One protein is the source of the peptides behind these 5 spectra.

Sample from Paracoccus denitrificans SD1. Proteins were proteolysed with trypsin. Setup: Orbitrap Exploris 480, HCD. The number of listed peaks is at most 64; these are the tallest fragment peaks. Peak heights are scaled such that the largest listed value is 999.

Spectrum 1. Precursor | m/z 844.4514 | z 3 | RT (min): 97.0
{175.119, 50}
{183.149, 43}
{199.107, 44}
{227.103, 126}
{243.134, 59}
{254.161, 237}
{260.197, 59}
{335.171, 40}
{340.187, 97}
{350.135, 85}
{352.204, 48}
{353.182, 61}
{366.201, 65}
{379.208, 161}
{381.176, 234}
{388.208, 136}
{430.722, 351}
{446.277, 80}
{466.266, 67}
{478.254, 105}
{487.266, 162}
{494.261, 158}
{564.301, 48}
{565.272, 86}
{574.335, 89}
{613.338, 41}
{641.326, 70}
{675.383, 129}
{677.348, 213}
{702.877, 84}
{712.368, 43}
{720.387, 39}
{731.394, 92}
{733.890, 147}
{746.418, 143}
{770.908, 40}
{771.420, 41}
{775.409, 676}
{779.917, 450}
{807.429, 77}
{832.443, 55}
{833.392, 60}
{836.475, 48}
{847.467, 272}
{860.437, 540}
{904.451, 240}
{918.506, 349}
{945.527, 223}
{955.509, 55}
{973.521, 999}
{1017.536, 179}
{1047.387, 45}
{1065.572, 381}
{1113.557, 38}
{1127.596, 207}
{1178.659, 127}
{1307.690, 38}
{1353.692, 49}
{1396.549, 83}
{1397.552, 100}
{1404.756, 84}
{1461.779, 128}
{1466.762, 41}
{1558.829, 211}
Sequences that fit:
1. RPHSPGVELPGPELFATATGAWIK (almost certain)
Assignments: y2 260.20, y3 446.28, y5 574.34, y6 675.38, y7 746.42, y8 847.47, y9 918.51, y10 1065.57, y11 1178.66, y12 1307.69, y13 1404.76, y13^2 702.88, y14 1461.78, y15 1558.83, y15^2 779.92, b2 254.16, b4 478.25, b7 731.39, b7^2 366.20, b8 860.44, b8^2 430.72, b9 973.52, b9^2 487.27, b11 1127.60, b11^2 564.30, b13 1353.69, b13^2 677.35, b14 1466.76, b14^2 733.89, b15^2 807.43, y15-18^2 770.91, b9-18 955.51, a8 832.44, a9 945.53, internal-PE-28 199.11, internal-PE 227.10, internal-EL 243.13, internal-ELP 340.19, internal-PGPE 381.18, internal-PGPEL 494.26, internal-PGPELF 641.33

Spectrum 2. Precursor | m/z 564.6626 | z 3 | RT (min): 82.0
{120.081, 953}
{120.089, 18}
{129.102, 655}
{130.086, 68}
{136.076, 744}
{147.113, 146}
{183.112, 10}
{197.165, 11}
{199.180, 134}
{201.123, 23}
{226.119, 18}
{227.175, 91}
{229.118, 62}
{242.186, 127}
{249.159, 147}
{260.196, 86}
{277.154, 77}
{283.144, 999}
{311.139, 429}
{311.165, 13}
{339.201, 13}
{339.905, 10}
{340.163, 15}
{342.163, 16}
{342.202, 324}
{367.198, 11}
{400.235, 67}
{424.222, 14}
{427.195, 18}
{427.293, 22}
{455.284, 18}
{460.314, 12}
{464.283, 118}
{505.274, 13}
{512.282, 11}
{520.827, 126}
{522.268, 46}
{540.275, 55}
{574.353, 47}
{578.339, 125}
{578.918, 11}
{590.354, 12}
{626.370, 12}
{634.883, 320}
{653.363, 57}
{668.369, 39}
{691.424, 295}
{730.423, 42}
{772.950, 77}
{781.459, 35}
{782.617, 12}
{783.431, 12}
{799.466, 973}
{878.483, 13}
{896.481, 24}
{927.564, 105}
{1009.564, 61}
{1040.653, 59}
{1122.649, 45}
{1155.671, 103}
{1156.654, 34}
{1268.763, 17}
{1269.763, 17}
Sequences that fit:
1. FYILDLKPQNSLIK (almost certain)
Assignments: y1 147.11, y2 260.20, y4 460.31, y5 574.35, y7 799.47, y7^2 400.24, y8 927.56, y8^2 464.28, y9 1040.65, y9^2 520.83, y10 1155.67, y10^2 578.34, y11 1268.76, y11^2 634.88, y12^2 691.42, y13^2 772.95, b2 311.14, b3 424.22, y1-18 129.10, y1-17 130.09, y2-18 242.19, y7-18 781.46, y8-18^2 455.28, y11-17^2 626.37, a2 283.14, internal-SL-18 183.11, internal-IL-28 199.18, internal-SL 201.12, internal-PQ 226.12, internal-IL 227.18, internal-LD 229.12, internal-YI-28 249.16, internal-YI 277.15, internal-PQN 340.16, internal-ILD 342.20, internal-PQNS 427.20, internal-PQNSL 540.28, internal-PQNSLI 653.36, immonium F 120.08, immonium Y 136.08, y11+i 1269.76

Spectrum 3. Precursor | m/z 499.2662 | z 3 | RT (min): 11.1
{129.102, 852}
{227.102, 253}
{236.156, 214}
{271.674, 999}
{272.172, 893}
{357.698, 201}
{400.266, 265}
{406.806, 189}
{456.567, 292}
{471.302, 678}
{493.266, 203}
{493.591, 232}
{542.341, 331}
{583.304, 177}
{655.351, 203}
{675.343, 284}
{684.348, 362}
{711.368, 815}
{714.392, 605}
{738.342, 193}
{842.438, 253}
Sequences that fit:
1. KPEVEAGAGDAAKPR (almost certain)
Assignments: y2 272.17, y3 400.27, y4 471.30, y4^2 236.16, y5 542.34, y5^2 271.67, y7 714.39, y7^2 357.70, y9 842.44, y14^2 684.35, y14^3 456.57, b5 583.30, b7 711.37, y14-18^2 675.34, precursor-18^3 493.27, precursor-17^3 493.59, internal-PE 227.10

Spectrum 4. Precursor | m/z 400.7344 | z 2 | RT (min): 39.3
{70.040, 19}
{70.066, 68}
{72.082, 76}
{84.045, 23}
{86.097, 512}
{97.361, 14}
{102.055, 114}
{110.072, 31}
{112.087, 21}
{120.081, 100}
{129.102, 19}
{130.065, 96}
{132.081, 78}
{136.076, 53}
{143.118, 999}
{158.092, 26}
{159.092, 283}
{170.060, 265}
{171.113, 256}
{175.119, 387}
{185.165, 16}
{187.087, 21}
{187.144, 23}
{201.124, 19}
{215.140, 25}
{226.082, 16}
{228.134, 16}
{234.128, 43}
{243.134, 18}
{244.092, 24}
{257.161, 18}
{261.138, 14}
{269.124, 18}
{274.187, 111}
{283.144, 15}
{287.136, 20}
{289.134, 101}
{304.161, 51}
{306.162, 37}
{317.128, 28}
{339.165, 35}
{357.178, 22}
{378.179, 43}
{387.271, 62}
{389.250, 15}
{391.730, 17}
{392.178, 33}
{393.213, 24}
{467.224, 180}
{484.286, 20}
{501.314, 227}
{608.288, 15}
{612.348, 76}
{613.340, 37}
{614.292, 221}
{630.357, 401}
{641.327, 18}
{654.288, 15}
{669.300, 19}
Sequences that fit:
1. GLENLVR (almost certain)
Assignments: y1 175.12, y2 274.19, y3 387.27, y4 501.31, y5 630.36, b2 171.11, y1-17 158.09, y2-17 257.16, y4-17 484.29, y5-18 612.35, a2 143.12, precursor-18^2 391.73, internal-LE-28 215.14, internal-EN-18 226.08, internal-NL 228.13, internal-LE 243.13, internal-EN 244.09, internal-LEN-18 339.17, internal-LEN 357.18, immonium V 72.08, immonium E-18 84.05, immonium L/I 86.10, immonium E 102.06, immonium R-17 112.09

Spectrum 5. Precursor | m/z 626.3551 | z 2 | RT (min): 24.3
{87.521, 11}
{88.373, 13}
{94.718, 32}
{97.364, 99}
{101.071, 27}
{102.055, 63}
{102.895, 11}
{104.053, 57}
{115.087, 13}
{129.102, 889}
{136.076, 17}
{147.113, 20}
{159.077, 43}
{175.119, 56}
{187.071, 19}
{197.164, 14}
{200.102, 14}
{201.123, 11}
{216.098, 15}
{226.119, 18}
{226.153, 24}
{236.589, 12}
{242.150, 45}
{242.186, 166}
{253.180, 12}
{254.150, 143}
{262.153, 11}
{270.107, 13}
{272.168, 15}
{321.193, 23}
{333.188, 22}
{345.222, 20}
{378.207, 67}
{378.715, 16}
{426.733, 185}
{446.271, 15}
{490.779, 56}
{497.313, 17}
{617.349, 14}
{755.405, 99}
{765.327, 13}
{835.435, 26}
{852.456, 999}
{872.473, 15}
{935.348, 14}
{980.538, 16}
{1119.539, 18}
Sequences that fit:
1. GTLKPPPSEGLR (almost certain)
Assignments: y1 175.12, y3 345.22, y7 755.41, y7^2 378.21, y8 852.46, y8^2 426.73, y9^2 490.78, b2 159.08, b5 497.31, y8-17 835.44, b3-18 254.15, precursor-18^2 617.35, internal-EG 187.07, internal-KP 226.15, internal-LK 242.19, immonium E 102.06

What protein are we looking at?
Poly(R)-hydroxyalkanoic acid synthase, class I (Pden_0958, A1B0M5).

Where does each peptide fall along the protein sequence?
KPEVEAGAGDAAKPR (7-21), RPHSPGVELPGPELFATATGAWIK (219-242), GTLKPPPSEGLR (276-287), GLENLVR (372-378), FYILDLKPQNSLIK (444-457).

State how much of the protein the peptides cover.
72 of 773 residues covered (9%).